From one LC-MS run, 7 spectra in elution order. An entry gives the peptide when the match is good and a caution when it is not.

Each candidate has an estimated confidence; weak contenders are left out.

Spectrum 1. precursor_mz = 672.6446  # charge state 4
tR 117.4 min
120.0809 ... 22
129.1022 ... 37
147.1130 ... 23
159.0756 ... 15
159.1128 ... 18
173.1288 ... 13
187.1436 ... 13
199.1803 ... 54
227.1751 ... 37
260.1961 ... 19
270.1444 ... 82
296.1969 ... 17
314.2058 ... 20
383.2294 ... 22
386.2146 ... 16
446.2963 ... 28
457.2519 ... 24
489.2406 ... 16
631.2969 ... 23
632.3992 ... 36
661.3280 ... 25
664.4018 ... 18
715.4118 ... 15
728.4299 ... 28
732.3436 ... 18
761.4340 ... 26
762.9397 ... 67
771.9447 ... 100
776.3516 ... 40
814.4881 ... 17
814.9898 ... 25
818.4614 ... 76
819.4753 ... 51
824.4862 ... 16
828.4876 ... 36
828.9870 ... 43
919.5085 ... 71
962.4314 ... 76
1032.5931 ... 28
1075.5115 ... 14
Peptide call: ILSIKSTTLRVDQSILTGESVSVIK
Confidence: near certain, 99%
PTMs: none; Molecular formula: C118H211N31O39; Mass error: +0.5 ppm; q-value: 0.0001; Protein match: Sarcoplasmic/endoplasmic reticulum calcium ATPase 1 (Atp2a1, Q8R429); Species: Mus musculus; Order taken from the database: I4-D12, S20-V21, S22-V23
Fragment matches:
120.0809 ... 22 <none>
129.1022 ... 37 <y1-H2O+>
147.1130 ... 23 <y1+>
159.0756 ... 15 <internal TG>
159.1128 ... 18 <none>
173.1288 ... 13 <none>
187.1436 ... 13 <none>
199.1803 ... 54 <a2+>
227.1751 ... 37 <b2+>
260.1961 ... 19 <y2+>
270.1444 ... 82 <none>
296.1969 ... 17 <b3-H2O+>
314.2058 ... 20 <b3+>
383.2294 ... 22 <none>
386.2146 ... 16 <none>
446.2963 ... 28 <y4+>
457.2519 ... 24 <none>
489.2406 ... 16 <none>
631.2969 ... 23 <none>
632.3992 ... 36 <y6+>
661.3280 ... 25 <none>
664.4018 ... 18 <b12++>
715.4118 ... 15 <none>
728.4299 ... 28 <b13++>
732.3436 ... 18 <none>
761.4340 ... 26 <y7+>
762.9397 ... 67 <b14-H2O++>
771.9447 ... 100 <b14++>
776.3516 ... 40 <none>
814.4881 ... 17 <none>
814.9898 ... 25 <none>
818.4614 ... 76 <y8+>
819.4753 ... 51 <b15-H2O++>
824.4862 ... 16 <none>
828.4876 ... 36 <b15++>
828.9870 ... 43 <b15++ isotope>
919.5085 ... 71 <y9+>
962.4314 ... 76 <none>
1032.5931 ... 28 <y10+>
1075.5115 ... 14 <none>

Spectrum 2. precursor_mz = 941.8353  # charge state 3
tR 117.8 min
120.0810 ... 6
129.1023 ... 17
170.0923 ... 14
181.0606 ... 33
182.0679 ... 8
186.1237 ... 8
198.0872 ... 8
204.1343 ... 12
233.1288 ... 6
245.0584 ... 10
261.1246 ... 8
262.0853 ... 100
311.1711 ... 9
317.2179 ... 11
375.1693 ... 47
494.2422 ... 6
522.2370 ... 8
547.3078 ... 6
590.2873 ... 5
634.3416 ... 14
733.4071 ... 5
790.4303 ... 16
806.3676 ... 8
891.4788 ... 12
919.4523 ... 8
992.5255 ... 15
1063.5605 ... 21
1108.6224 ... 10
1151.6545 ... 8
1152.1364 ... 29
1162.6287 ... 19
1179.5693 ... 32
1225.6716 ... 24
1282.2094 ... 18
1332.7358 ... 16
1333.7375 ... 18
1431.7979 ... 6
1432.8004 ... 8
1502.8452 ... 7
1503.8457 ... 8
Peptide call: NM[+15.9949]LFSGTNIAAGKAVGIVATTGVSTEIGK
Confidence: near certain, 99%
PTMs: oxidation on M2; Molecular formula: C122H207N33O41S; Mass error: -0.3 ppm; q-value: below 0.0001; Protein match: Sarcoplasmic/endoplasmic reticulum calcium ATPase 1 (Atp2a1, Q8R429); Species: Mus musculus; Order taken from the database: N1-M2, S5-K13, G16-I17, T25-E26, G28-K29
Fragment matches:
120.0810 ... 6 <F immonium>
129.1023 ... 17 <y1-H2O+>
170.0923 ... 14 <none>
181.0606 ... 33 <none>
182.0679 ... 8 <none>
186.1237 ... 8 <y2-H2O+>
198.0872 ... 8 <b2-CH4SO+>
204.1343 ... 12 <y2+>
233.1288 ... 6 <none>
245.0584 ... 10 <b2-NH3+>
261.1246 ... 8 <internal M[+15.9949]L>
262.0853 ... 100 <b2+>
311.1711 ... 9 <b3-CH4SO+>
317.2179 ... 11 <y3+>
375.1693 ... 47 <b3+>
494.2422 ... 6 <a4+>
522.2370 ... 8 <b4+>
547.3078 ... 6 <y5+>
590.2873 ... 5 <none>
634.3416 ... 14 <y6+>
733.4071 ... 5 <y7+>
790.4303 ... 16 <y8+>
806.3676 ... 8 <none>
891.4788 ... 12 <y9+>
919.4523 ... 8 <none>
992.5255 ... 15 <y10+>
1063.5605 ... 21 <y11+>
1108.6224 ... 10 <none>
1151.6545 ... 8 <none>
1152.1364 ... 29 <none>
1162.6287 ... 19 <y12+>
1179.5693 ... 32 <none>
1225.6716 ... 24 <none>
1282.2094 ... 18 <none>
1332.7358 ... 16 <y14+>
1333.7375 ... 18 <y14+ isotope>
1431.7979 ... 6 <y15+>
1432.8004 ... 8 <y15+ isotope>
1502.8452 ... 7 <y16+>
1503.8457 ... 8 <y16+ isotope>

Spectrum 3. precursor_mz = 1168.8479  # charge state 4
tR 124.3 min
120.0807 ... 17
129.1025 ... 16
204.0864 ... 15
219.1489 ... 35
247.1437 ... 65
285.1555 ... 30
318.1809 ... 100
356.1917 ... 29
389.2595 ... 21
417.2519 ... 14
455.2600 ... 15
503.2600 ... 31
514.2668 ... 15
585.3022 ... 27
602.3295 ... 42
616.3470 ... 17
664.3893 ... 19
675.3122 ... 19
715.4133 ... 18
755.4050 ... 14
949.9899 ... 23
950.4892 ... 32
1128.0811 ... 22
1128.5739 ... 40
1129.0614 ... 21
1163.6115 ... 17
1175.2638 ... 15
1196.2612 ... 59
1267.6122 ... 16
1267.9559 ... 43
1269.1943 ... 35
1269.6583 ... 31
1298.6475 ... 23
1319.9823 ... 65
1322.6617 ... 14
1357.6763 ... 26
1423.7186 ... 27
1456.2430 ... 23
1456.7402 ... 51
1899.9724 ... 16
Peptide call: unassigned

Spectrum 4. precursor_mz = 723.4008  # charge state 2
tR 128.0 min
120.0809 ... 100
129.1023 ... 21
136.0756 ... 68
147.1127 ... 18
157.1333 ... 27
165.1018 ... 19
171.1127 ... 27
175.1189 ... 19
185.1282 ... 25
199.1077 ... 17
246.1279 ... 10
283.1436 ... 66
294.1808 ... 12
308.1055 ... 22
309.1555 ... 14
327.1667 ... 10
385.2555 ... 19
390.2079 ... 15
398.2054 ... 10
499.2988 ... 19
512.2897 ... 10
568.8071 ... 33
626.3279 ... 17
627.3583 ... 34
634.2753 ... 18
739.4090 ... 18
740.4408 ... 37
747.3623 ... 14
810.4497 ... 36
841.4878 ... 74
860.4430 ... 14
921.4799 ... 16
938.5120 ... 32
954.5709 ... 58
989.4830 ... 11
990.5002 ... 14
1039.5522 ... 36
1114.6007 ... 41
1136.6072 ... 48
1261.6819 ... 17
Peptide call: ALFC[+57.0215]LTLQNPLR
Confidence: near certain, 99%
PTMs: carbamidomethylation on C4; Molecular formula: C65H108N18O17S; Mass error: +0.7 ppm; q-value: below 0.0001; Protein match: Voltage-dependent L-type calcium channel subunit alpha-1S (Cacna1s, Q02789); Species: Mus musculus; Order taken from the database: A1-L2, P10-L11
Fragment matches:
120.0809 ... 100 <F immonium>
129.1023 ... 21 <none>
136.0756 ... 68 <none>
147.1127 ... 18 <none>
157.1333 ... 27 <a2+>
165.1018 ... 19 <none>
171.1127 ... 27 <none>
175.1189 ... 19 <y1+>
185.1282 ... 25 <b2+>
199.1077 ... 17 <none>
246.1279 ... 10 <none>
283.1436 ... 66 <none>
294.1808 ... 12 <none>
308.1055 ... 22 <internal FC[+57.0215]>
309.1555 ... 14 <none>
327.1667 ... 10 <none>
385.2555 ... 19 <y3+>
390.2079 ... 15 <none>
398.2054 ... 10 <none>
499.2988 ... 19 <y4+>
512.2897 ... 10 <none>
568.8071 ... 33 <none>
626.3279 ... 17 <none>
627.3583 ... 34 <y5+>
634.2753 ... 18 <none>
739.4090 ... 18 <none>
740.4408 ... 37 <y6+>
747.3623 ... 14 <none>
810.4497 ... 36 <none>
841.4878 ... 74 <y7+>
860.4430 ... 14 <none>
921.4799 ... 16 <none>
938.5120 ... 32 <none>
954.5709 ... 58 <y8+>
989.4830 ... 11 <none>
990.5002 ... 14 <none>
1039.5522 ... 36 <none>
1114.6007 ... 41 <y9+>
1136.6072 ... 48 <none>
1261.6819 ... 17 <y10+>
Probable second peptide in the scan: ASDGFC[+57.0215]IAQNIELIEDSQR (3+, m/z 722.68): 390.2079 [y3+]; 634.2753 [y5+]; 747.3623 [y6+]; 860.4430 [y7+]; 989.4830 [y8+]

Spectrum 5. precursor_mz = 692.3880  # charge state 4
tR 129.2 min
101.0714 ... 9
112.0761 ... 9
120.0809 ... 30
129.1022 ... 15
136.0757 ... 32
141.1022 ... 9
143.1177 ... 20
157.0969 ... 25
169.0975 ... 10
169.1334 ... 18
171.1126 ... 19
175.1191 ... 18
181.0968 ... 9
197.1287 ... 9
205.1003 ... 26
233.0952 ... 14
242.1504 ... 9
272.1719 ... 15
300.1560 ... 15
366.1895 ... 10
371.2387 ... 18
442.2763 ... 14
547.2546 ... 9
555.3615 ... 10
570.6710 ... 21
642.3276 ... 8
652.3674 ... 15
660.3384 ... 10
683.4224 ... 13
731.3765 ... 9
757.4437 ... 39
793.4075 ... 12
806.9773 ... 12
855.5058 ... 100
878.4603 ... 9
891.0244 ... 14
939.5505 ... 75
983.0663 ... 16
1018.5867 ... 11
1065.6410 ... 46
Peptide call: TMATAALAASPAPVSNLQVQVLTSLRR
Confidence: very likely, 90%
PTMs: none; Molecular formula: C119H208N36O37S; Mass error: +0.3 ppm; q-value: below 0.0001; Order taken from the database: T1-M2, A3-A6, S15-R26
Fragment matches:
101.0714 ... 9 <Q immonium>
112.0761 ... 9 <none>
120.0809 ... 30 <none>
129.1022 ... 15 <none>
136.0757 ... 32 <none>
141.1022 ... 9 <internal PA-CO>
143.1177 ... 20 <none>
157.0969 ... 25 <none>
169.0975 ... 10 <internal PA>
169.1334 ... 18 <internal PV-CO>
171.1126 ... 19 <none>
175.1191 ... 18 <y1+>
181.0968 ... 9 <none>
197.1287 ... 9 <internal PV>
205.1003 ... 26 <a2+>
233.0952 ... 14 <b2+>
242.1504 ... 9 <internal LQ>
272.1719 ... 15 <none>
300.1560 ... 15 <none>
366.1895 ... 10 <none>
371.2387 ... 18 <none>
442.2763 ... 14 <none>
547.2546 ... 9 <b6+>
555.3615 ... 10 <none>
570.6710 ... 21 <y15+++>
642.3276 ... 8 <b7-H2O+>
652.3674 ... 15 <none>
660.3384 ... 10 <b7+>
683.4224 ... 13 <none>
731.3765 ... 9 <b8+>
757.4437 ... 39 <y13++>
793.4075 ... 12 <none>
806.9773 ... 12 <y14++>
855.5058 ... 100 <y15++>
878.4603 ... 9 <none>
891.0244 ... 14 <y16++>
939.5505 ... 75 <y17++>
983.0663 ... 16 <y18++>
1018.5867 ... 11 <y19++>
1065.6410 ... 46 <none>

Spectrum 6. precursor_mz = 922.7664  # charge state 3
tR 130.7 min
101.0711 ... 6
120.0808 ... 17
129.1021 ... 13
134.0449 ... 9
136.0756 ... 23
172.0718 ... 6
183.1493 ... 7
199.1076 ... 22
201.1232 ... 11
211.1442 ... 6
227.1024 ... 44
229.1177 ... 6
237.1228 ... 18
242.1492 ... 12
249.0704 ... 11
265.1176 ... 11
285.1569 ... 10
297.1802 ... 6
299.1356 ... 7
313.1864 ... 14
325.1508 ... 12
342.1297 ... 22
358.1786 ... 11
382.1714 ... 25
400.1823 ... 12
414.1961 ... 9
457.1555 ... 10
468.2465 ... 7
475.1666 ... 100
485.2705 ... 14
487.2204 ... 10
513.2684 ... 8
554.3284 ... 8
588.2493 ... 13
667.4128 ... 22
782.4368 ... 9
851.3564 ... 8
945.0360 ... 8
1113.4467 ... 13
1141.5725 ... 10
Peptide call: EVNGLPIM[+15.9949]ESNYFDPSKIQLPEDD
Confidence: very likely, 90%
PTMs: oxidation on M8; Molecular formula: C121H184N28O44S; Mass error: +1.1 ppm; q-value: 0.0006; Protein match: NADH dehydrogenase [ubiquinone] 1 beta subcomplex subunit 11, mitochondrial (Ndufb11, O09111); Species: Mus musculus; Order taken from the database: E1-V2, N3-G4, P6-D14, P15-Q19, P21-E22
Fragment matches:
101.0711 ... 6 <Q immonium>
120.0808 ... 17 <F immonium>
129.1021 ... 13 <none>
134.0449 ... 9 <y1+>
136.0756 ... 23 <Y immonium>
172.0718 ... 6 <internal NG>
183.1493 ... 7 <internal LP-CO>
199.1076 ... 22 <internal PE-CO>
201.1232 ... 11 <a2+>
211.1442 ... 6 <internal LP>
227.1024 ... 44 <internal PE>
229.1177 ... 6 <b2+>
237.1228 ... 18 <none>
242.1492 ... 12 <internal IQ>
249.0704 ... 11 <y2+>
265.1176 ... 11 <none>
285.1569 ... 10 <internal NGL>
297.1802 ... 6 <none>
299.1356 ... 7 <none>
313.1864 ... 14 <internal PSK>
325.1508 ... 12 <b3-H2O+>
342.1297 ... 22 <internal PED>
358.1786 ... 11 <internal PIM[+15.9949]>
382.1714 ... 25 <b4-H2O+>
400.1823 ... 12 <b4+>
414.1961 ... 9 <none>
457.1555 ... 10 <y4-H2O+>
468.2465 ... 7 <internal QLPE>
475.1666 ... 100 <y4+>
485.2705 ... 14 <a5+>
487.2204 ... 10 <internal PIM[+15.9949]E>
513.2684 ... 8 <b5+>
554.3284 ... 8 <internal PSKIQ>
588.2493 ... 13 <y5+>
667.4128 ... 22 <internal PSKIQL>
782.4368 ... 9 <none>
851.3564 ... 8 <none>
945.0360 ... 8 <none>
1113.4467 ... 13 <none>
1141.5725 ... 10 <y10+>

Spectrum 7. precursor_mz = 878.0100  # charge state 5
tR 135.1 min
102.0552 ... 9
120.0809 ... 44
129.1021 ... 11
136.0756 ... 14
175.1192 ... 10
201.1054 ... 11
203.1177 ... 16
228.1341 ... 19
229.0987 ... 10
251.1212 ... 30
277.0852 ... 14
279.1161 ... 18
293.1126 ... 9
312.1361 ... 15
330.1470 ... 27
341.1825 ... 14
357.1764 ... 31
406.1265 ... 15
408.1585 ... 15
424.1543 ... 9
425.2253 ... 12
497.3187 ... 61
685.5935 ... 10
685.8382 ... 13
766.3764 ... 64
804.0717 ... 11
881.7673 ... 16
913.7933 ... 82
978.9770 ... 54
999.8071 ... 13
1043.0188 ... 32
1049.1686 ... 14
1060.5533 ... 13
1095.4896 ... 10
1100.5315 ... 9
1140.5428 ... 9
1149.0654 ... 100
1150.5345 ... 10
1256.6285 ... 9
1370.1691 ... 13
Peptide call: LNEIDFYEAFM[+15.9949]EEPMTIPDKPNSEEEIVSFVEEHRR
Confidence: likely, 80%
Other candidates: LNEIDFYEAFMEEPM[+15.9949]TIPDKPNSEEEIVSFVEEHRR - long shot, 10%
The doubt is over which residue is modified.
Protein match: Calsequestrin-1 (Casq1, O09165); Species: Mus musculus
Fragment matches (top candidate):
102.0552 ... 9 <E immonium>
120.0809 ... 44 <F immonium>
129.1021 ... 11 <none>
136.0756 ... 14 <Y immonium>
175.1192 ... 10 <y1+>
201.1054 ... 11 <internal PM-CO>
203.1177 ... 16 <none>
228.1341 ... 19 <b2+>
229.0987 ... 10 <internal PM>
251.1212 ... 30 <none>
277.0852 ... 14 <internal M[+15.9949]E>
279.1161 ... 18 <none>
293.1126 ... 9 <internal YE>
312.1361 ... 15 <internal PMT-H2O>
330.1470 ... 27 <internal PMT>
341.1825 ... 14 <internal PDK>
357.1764 ... 31 <b3+>
406.1265 ... 15 <internal M[+15.9949]EE>
408.1585 ... 15 <none>
424.1543 ... 9 <internal FM[+15.9949]E>
425.2253 ... 12 <none>
497.3187 ... 61 <none>
685.5935 ... 10 <none>
685.8382 ... 13 <none>
766.3764 ... 64 <y19+++>
804.0717 ... 11 <y20+++>
881.7673 ... 16 <none>
913.7933 ... 82 <y23+++>
978.9770 ... 54 <y16++>
999.8071 ... 13 <y25+++>
1043.0188 ... 32 <y17++>
1049.1686 ... 14 <none>
1060.5533 ... 13 <none>
1095.4896 ... 10 <b9+>
1100.5315 ... 9 <y18++>
1140.5428 ... 9 <y19-NH3++>
1149.0654 ... 100 <y19++>
1150.5345 ... 10 <none>
1256.6285 ... 9 <none>
1370.1691 ... 13 <y23++>

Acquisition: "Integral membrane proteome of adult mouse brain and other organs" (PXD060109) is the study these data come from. Species: Mus musculus. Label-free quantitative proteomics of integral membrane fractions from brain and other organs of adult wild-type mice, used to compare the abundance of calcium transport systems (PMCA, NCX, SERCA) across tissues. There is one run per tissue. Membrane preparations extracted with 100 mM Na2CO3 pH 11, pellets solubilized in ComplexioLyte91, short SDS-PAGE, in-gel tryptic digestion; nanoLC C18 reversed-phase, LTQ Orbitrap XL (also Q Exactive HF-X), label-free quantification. Recorded for this sample: genotype: wild type; material: skeletal muscle; extract: integral membrane fraction (carbonate-extracted); time: adult. Protease used: trypsin.